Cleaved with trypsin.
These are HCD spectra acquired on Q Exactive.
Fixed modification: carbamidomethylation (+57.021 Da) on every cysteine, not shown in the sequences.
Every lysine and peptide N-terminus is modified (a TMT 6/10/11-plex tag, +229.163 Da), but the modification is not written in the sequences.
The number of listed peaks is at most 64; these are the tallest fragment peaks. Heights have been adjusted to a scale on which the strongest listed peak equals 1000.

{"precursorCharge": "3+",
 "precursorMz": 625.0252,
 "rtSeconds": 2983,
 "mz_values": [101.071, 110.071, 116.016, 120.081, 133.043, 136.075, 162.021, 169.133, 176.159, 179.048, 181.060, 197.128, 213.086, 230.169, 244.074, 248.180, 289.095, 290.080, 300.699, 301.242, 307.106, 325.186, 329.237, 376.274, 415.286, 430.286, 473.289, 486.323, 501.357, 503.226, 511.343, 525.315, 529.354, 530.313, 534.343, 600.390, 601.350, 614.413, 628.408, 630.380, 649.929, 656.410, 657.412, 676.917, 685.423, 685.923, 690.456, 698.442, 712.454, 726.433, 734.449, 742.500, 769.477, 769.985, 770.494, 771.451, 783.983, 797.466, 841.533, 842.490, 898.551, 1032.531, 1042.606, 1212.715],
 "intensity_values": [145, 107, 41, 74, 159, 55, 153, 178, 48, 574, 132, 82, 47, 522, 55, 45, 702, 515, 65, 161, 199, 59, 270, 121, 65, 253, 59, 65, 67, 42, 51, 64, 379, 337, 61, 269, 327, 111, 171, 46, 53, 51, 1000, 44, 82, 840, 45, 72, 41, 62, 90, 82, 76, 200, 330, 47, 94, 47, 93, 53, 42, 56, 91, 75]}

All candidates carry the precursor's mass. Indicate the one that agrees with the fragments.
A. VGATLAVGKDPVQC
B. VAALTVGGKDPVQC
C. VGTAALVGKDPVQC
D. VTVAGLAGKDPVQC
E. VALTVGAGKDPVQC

Answer: D

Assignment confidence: 0.99
Labelled peaks: 657.412 [b5] | 685.923 [b10^2] | 289.095 [y2-18] | 179.048 [y1] | 230.169 [whole tag] | 290.080 [y2-17] | 529.354 [b3] | 530.313 [int GKD] | 770.494 [b6] | 601.350 [int AGKD] | 329.237 [b1] | 600.390 [b4] | 430.286 [b2] | 307.106 [y2] | 169.133 [int PV-28] | 628.408 [b9^2] | 301.242 [a1] | 133.043 [imm C(cam)] | 101.071 [imm Q] | 783.983 [b12^2] | 841.533 [b7] | 734.449 [b11^2] | 197.128 [int PV] | 742.500 [a6] | 501.357 [a3] | 486.323 [int AGK] | 415.286 [int GK] | 473.289 [int KD] | 325.186 [int PVQ] | 1032.531 [y7] | 511.343 [b3-18] | 213.086 [int DP] | 676.917 [b10-18^2] | 503.226 [y4] | 898.551 [b8]